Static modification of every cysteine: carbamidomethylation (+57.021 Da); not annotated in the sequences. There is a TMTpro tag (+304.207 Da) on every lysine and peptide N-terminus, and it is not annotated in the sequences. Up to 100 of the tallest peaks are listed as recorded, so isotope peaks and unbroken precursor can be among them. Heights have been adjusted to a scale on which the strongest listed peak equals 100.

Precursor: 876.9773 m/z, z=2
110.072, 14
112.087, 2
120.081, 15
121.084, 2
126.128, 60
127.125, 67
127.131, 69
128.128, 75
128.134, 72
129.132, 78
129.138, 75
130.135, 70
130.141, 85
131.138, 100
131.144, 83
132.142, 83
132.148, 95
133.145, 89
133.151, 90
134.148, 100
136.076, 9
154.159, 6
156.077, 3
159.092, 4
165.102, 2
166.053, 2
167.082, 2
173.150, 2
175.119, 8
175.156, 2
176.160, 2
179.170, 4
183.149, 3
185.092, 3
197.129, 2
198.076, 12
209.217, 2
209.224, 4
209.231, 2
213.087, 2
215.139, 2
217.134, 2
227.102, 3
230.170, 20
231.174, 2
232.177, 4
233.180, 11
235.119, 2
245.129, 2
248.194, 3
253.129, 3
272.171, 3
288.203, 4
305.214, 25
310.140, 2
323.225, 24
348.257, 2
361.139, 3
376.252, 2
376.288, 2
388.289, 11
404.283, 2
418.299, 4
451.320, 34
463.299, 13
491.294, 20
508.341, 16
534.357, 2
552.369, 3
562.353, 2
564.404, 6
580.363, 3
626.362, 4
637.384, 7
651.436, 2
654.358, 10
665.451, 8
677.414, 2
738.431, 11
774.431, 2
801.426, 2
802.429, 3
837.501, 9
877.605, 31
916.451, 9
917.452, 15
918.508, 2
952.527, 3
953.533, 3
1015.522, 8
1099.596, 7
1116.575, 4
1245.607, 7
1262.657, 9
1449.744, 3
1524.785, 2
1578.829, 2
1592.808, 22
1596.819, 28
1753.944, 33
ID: WYFDVTEGK
Match confidence: confident, 99%
Modifications: only the fixed ones
Molecular formula: C71[13C]14H123N13[15N]4O22
Precursor error: +1.2 ppm
Matched intensity: 81%
Cleavages seen: 8 of 8
Precursor neutral mass: 1751.940 Da
Stretches of unproven order: none
Peak assignments:
120.081	imm. F
121.084	imm. F 13C
126.128	tag reporter
127.125	tag reporter
127.131	tag reporter
128.128	tag reporter
128.134	tag reporter
129.132	tag reporter
129.138	tag reporter
130.135	tag reporter
130.141	tag reporter
131.138	tag reporter
131.144	tag reporter
132.142	tag reporter
132.148	tag reporter
133.145	tag reporter
133.151	tag reporter
134.148	tag reporter
136.076	imm. Y
159.092	imm. W
305.214	intact tag
451.320	y1
463.299	a1
491.294	b1
508.341	y2
626.362	a2
637.384	y3
654.358	b2
738.431	y4
801.426	b3
837.501	y5
916.451	b4
952.527	y6
953.533	y6 13C
1015.522	b5
1099.596	y7
1116.575	b6
1245.607	b7
1262.657	y8

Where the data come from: Species sampled: Python bivittatus. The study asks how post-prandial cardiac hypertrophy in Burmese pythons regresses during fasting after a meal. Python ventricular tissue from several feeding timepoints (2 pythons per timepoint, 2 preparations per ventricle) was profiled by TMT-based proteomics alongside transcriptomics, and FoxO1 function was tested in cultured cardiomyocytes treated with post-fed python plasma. Sample conditions: material: heart ventricle tissue; mixed: pooled feeding timepoints (TMT multiplex). Digested with trypsin. The mass spectrometer was Q Exactive HF-X. Fragments with a clear isotope pattern were recalculated as singly charged ions.